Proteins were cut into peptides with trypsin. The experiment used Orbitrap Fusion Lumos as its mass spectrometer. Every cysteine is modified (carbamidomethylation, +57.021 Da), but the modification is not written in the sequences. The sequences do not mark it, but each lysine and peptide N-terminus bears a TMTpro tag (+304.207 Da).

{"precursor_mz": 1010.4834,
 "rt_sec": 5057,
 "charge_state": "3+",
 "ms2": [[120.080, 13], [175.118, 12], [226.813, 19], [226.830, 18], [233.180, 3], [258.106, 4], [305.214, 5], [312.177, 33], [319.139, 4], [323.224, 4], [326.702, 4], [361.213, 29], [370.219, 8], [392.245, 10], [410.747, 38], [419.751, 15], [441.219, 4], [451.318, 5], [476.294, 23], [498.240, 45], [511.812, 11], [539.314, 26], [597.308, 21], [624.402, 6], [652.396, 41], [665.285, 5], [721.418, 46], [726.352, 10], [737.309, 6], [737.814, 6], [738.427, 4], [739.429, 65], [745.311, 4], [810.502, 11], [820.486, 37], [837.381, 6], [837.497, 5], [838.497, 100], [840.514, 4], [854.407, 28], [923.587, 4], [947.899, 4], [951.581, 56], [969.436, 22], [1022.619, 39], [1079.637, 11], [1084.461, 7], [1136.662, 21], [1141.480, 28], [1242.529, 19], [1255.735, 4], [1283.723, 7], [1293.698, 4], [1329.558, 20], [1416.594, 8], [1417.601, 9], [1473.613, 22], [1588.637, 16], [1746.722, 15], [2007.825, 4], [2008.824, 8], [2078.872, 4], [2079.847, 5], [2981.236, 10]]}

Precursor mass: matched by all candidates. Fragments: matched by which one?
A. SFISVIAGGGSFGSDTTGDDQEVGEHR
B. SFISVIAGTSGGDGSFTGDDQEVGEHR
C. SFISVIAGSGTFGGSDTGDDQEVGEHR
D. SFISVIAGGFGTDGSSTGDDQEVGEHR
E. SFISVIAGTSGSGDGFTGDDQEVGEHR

Result: D, SFISVIAGGFGTDGSSTGDDQEVGEHR.

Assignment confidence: near certain
Peak identities: {"120.080": "imm. F", "175.118": "y1", "258.106": "int. QE", "305.214": "whole tag", "312.177": "y2", "319.139": "int. GGFG", "392.245": "b1", "441.219": "y3", "498.240": "y4", "539.314": "b2", "597.308": "y5", "624.402": "a3", "652.396": "b3", "665.285": "y12++", "721.418": "b4-H2O", "726.352": "y6", "737.309": "y14++", "737.814": "y14++ isotope", "739.429": "b4", "810.502": "a5", "820.486": "b5-H2O", "837.381": "y7-NH3", "838.497": "b5", "854.407": "y7", "923.587": "a6", "951.581": "b6", "969.436": "y8", "1022.619": "b7", "1079.637": "b8", "1084.461": "y9", "1136.662": "b9", "1141.480": "y10", "1242.529": "y11", "1255.735": "a10", "1283.723": "b10", "1329.558": "y12", "1416.594": "y13", "1417.601": "y13 isotope", "1473.613": "y14", "1588.637": "y15", "1746.722": "y17", "2007.825": "y20", "2008.824": "y20 isotope", "2078.872": "y21"}